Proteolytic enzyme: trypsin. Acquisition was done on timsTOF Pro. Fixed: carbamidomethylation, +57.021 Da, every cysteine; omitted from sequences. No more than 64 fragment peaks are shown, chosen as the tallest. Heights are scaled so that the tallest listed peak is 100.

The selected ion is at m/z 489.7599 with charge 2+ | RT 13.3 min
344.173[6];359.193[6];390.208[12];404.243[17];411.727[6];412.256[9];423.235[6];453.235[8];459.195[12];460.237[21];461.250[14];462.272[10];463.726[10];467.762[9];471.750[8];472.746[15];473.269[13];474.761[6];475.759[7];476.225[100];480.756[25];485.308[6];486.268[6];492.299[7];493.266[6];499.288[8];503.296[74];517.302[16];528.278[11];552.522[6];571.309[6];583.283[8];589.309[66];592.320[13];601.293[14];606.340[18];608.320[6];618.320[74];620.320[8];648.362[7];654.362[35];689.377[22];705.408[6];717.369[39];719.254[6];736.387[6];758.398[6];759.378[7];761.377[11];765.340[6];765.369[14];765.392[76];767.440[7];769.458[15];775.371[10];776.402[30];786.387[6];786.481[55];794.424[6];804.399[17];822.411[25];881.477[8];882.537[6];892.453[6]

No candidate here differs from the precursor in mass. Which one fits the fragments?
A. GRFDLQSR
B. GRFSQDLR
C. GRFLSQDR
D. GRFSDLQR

A = GRFDLQSR.

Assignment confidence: 99%
Peak labels:
390.21,y3 +QSR
503.30,y4 +L
618.32,y5 +D
765.39,y6 +F
461.25,y7++ +R
476.23,b4
589.31,b5 +L
717.37,b6 +Q
359.19,b6++
804.40,b7 +S
486.27,y4-NH3
601.29,y5-NH3
344.17,b3-NH3
459.20,b4-NH3
571.31,b5-H2O
786.39,b7-H2O
689.38,a6
776.40,a7
480.76,p-H2O++